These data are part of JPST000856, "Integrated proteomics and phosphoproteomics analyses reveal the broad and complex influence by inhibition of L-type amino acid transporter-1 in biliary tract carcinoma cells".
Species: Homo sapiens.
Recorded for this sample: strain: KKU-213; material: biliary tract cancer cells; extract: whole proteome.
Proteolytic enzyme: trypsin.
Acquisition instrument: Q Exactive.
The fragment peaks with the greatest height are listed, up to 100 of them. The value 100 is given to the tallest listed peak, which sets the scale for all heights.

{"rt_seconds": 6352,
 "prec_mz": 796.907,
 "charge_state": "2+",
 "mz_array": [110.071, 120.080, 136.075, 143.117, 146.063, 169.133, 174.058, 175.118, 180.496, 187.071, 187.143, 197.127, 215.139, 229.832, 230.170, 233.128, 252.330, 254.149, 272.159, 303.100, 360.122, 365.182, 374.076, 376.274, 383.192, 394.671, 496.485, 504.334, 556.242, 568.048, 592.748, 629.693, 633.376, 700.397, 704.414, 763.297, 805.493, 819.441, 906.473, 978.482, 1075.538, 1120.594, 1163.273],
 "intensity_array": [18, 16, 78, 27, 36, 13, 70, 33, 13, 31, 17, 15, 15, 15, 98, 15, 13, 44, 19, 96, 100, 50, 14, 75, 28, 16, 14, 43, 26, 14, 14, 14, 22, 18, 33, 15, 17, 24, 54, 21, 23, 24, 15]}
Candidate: [+42.0106]-MEGLTLSDAEQK[+229.1629]
Reliability: almost certain
Chemical formula: C64[13C]4H114N15[15N]O25S; Theoretical neutral mass: 1591.7966 Da; Intensity explained: 62%; Cleavages seen: 10 of 11; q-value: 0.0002; Stretches of unproven order: T5-L6
Ion assignments:
146.063	a1
174.058	b1
187.071	internal-EG
187.143	internal-LT-CO
197.127	internal-LT-H2O
215.139	internal-LT
230.170	tag ion
254.149	internal-GLT-H2O
272.159	internal-GLT
303.100	b2
360.122	b3
376.274	y1
504.334	y2
556.242	b5-H2O
633.376	y3
704.414	y4
819.441	y5
906.473	y6
1120.594	y8